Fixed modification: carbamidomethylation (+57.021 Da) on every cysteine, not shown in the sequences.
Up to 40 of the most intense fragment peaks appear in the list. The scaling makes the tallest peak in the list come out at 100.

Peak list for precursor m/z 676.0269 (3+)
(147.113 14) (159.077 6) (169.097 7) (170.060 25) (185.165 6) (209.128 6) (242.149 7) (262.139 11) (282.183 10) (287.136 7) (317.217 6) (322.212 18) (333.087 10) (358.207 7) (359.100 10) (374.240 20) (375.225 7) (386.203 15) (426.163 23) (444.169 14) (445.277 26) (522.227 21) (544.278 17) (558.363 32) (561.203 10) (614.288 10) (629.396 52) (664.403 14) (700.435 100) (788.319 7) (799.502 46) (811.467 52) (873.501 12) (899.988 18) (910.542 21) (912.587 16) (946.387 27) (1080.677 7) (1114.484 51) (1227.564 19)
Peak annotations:
| m/z | ion |
|---|---|
| 147.113 | y(1)+ |
| 159.077 | b(2)+ |
| 169.097 | PA internal |
| 242.149 | VAA internal |
| 282.183 | PAL internal |
| 287.136 | b(4)+ |
| 333.087 | GCD internal |
| 358.207 | a(5)+ |
| 374.240 | y(3)+ |
| 386.203 | b(5)+ |
| 445.277 | y(4)+ |
| 558.363 | y(5)+ |
| 629.396 | y(6)+ |
| 700.435 | y(7)+ |
| 799.502 | y(8)+ |
| 912.587 | y(9)+ |
| 946.387 | b(10)+ |
| 1080.677 | y(11)+ |
| 1114.484 | b(12)+ |
| 1227.564 | b(13)+ |
Ranked matches: {"SAAGVGCDIDPALVAAIANLK": "99%"}
PTMs: only the fixed ones
Matched intensity: 61%
Protein: Nck-associated protein 1-like (NCKAP1L, P55160)
Residues: 964-984
Neutral mass: 2025.059 Da

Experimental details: The specimen is from Homo sapiens. The sample: material: peripheral blood mononuclear cell nuclear extract; treatment: none (nuclear proteome); extract: nuclear extract, FASP digest; method: label-free, SAX fractionation; fraction: SAX pH 3. Fragmentation mode: HCD.